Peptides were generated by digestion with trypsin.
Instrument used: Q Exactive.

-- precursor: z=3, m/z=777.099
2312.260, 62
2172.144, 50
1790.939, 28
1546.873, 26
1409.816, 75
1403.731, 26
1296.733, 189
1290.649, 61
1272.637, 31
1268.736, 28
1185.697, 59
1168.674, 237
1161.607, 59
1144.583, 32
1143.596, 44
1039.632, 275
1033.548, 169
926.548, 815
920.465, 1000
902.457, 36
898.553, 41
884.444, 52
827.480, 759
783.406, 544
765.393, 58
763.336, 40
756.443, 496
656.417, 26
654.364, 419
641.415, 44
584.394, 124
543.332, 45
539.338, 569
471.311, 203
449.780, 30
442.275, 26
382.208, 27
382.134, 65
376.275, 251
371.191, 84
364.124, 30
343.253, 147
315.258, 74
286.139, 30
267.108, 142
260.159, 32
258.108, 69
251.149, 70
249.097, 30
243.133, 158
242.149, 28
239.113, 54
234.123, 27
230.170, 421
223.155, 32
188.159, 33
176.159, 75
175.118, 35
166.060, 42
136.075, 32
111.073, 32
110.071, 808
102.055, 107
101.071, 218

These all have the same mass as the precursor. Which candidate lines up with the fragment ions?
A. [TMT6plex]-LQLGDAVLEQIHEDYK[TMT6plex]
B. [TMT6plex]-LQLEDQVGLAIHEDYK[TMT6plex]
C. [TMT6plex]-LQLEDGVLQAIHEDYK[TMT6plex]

A, namely [TMT6plex]-LQLGDAVLEQIHEDYK[TMT6plex]. Matched b and y ions stand at 22 for A, 13 for B and 13 for C.

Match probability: 99%
Marked peaks:
- 101.071: imm. Q
- 102.055: imm. E
- 110.071: imm. H
- 111.073: imm. H iso1
- 136.075: imm. Y
- 223.155: int(IH-CO)
- 230.170: cleaved tag
- 239.113: int(HE-CO)
- 242.149: int(QL)
- 243.133: int(LE)
- 249.097: int(HE-H2O)
- 251.149: int(IH)
- 258.108: int(EQ)
- 267.108: int(HE)
- 286.139: int(LGD)
- 315.258: a1
- 343.253: b1
- 364.124: int(HED-H2O)
- 371.191: int(LEQ)
- 376.275: y1
- 382.134: int(HED)
- 471.311: b2
- 539.338: y2
- 584.394: b3
- 641.415: b4
- 654.364: y3
- 756.443: b5
- 765.393: y4-H2O
- 783.406: y4
- 827.480: b6
- 898.553: a7
- 902.457: y5-H2O
- 920.465: y5
- 926.548: b7
- 1033.548: y6
- 1039.632: b8
- 1143.596: y7-H2O
- 1144.583: y7-NH3
- 1161.607: y7
- 1168.674: b9
- 1268.736: a10
- 1272.637: y8-H2O
- 1290.649: y8
- 1296.733: b10
- 1403.731: y9
- 1409.816: b11
- 1546.873: b12
- 1790.939: b14